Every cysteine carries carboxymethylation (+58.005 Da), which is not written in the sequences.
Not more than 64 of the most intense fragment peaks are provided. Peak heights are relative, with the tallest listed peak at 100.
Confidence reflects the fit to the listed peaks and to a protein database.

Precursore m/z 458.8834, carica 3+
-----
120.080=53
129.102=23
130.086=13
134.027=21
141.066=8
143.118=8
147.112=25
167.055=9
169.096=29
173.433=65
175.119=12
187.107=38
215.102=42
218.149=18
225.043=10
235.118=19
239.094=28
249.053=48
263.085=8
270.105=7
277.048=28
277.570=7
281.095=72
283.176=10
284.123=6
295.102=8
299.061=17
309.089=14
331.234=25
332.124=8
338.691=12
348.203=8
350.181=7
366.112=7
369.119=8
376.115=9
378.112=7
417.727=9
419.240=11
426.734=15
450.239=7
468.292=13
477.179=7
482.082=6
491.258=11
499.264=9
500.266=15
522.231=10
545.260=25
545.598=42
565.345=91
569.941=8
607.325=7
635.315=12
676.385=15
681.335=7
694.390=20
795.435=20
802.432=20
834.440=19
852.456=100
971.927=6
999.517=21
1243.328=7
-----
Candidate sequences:
1. VDCFGTEPHLAK	99%
Error: -0.1 ppm; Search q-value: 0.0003; Organism: Mus musculus
Matched peaks:
- y8, 852.456
- y5, 565.345
- int. CF-CO, 281.095
- immonium F, 120.080
- int. DC-CO, 249.053
- b2, 215.102
- a2, 187.107
- int. DC, 277.048
- y1, 147.112
- y3, 331.234
- y1-H2O, 129.102
- y9, 999.517
- y6, 694.390
- y7, 795.435
- int. PH, 235.118
- y8-H2O, 834.440
- y2, 218.149
- y8(2+), 426.734
- y9(2+), 500.266
- int. CF, 309.089
- y4, 468.292
- y1-NH3, 130.086
- y6-H2O(2+), 338.691
- y9-H2O(2+), 491.258
- int. PHLA, 419.240
- y5(2+), 283.176
- y8-H2O(2+), 417.727
- b3, 376.115
- int. PHL, 348.203
- int. CFG, 366.112

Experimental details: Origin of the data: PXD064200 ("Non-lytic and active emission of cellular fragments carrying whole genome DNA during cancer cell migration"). Material from Mus musculus was analysed. The digest was prepared with trypsin. Instrument = Orbitrap Fusion.